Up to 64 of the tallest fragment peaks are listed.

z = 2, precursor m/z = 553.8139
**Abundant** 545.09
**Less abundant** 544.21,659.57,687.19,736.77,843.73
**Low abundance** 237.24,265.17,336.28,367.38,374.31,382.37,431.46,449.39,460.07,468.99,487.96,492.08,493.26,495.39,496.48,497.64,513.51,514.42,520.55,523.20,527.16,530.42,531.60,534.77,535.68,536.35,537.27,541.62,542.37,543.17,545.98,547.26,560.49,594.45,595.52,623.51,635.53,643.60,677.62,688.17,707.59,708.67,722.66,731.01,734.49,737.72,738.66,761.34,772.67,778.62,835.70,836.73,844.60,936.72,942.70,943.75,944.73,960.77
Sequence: LGTGALVQGYK
Reliability: 99%
Alternative assignments: none found
Formula: C50H83N13O15
Calculated monoisotopic mass: 1105.6132 Da
Bond coverage: 7 of 10
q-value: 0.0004
Measured neutral mass: 1105.613 Da
Stretches of unproven order: L1-G2, G9-K11
Annotation: 367.38 -> y3+, 495.39 -> y4+, 707.59 -> y6+, 778.62 -> y7+, 835.70 -> y8+, 936.72 -> y9+, 468.99 -> y9++, 513.51 -> b6+, 460.07 -> y9-H2O++, 545.09 -> prec-H2O++, 496.48 -> y4+ M+1, 836.73 -> y8+ M+1

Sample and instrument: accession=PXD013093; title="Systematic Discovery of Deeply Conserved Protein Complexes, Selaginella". The sample was taken from Selaginella moellendorffii. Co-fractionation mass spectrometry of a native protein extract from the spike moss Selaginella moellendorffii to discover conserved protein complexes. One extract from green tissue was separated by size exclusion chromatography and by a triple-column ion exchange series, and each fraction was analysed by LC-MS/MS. Sample conditions: run type: fraction series; material: green tissue; extract: native protein extract, size exclusion chromatography; fraction: SEC fraction 06. Proteins were cut into peptides with trypsin. Acquisition instrument: Orbitrap Fusion Lumos. Low-resolution MS/MS; allow 0.5 m/z on fragment masses.